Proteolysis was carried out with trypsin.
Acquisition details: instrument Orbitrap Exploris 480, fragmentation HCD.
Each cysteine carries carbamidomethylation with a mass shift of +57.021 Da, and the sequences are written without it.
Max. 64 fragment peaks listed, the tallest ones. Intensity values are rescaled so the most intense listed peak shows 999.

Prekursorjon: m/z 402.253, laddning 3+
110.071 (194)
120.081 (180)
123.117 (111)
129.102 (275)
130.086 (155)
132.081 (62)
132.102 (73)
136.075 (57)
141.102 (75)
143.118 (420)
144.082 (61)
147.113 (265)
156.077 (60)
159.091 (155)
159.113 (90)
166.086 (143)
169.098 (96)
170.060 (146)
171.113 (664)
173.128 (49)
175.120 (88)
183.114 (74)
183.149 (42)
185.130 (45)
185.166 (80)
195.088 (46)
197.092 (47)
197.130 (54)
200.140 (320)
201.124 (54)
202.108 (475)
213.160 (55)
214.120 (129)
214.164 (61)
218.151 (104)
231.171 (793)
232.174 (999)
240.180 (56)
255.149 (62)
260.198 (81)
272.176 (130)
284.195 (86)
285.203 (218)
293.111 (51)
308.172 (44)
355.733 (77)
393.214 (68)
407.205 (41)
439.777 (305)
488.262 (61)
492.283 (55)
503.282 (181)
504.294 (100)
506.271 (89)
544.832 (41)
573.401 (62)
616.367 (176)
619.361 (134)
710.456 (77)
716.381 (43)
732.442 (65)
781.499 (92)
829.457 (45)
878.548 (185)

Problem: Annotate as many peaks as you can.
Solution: 439.777 = y8^2+; 129.102 = y1-H2O; 147.113 = y1; 110.071 = immonium H; 878.548 = y8; 130.086 = y1-NH3; 214.120 = b2; 781.499 = y7; 260.198 = y2; 710.456 = y6; 355.733 = y6^2+; 573.401 = y5; 197.092 = b2-NH3; 308.172 = b6-NH3^2+; 716.381 = b7-NH3; 544.832 = y10-NH3^2+

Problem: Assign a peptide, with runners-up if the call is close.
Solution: VNLPAHTVIIK
Estimated confidence: near certain
Next best: none close

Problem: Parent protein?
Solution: Activating signal cointegrator 1 complex subunit 3 (snrnp200, B0S754), residues 816 to 826.

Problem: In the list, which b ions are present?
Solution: b2.

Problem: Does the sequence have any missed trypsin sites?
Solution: No, none.

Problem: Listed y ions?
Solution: y1, y2, y5, y6, y7 and y8.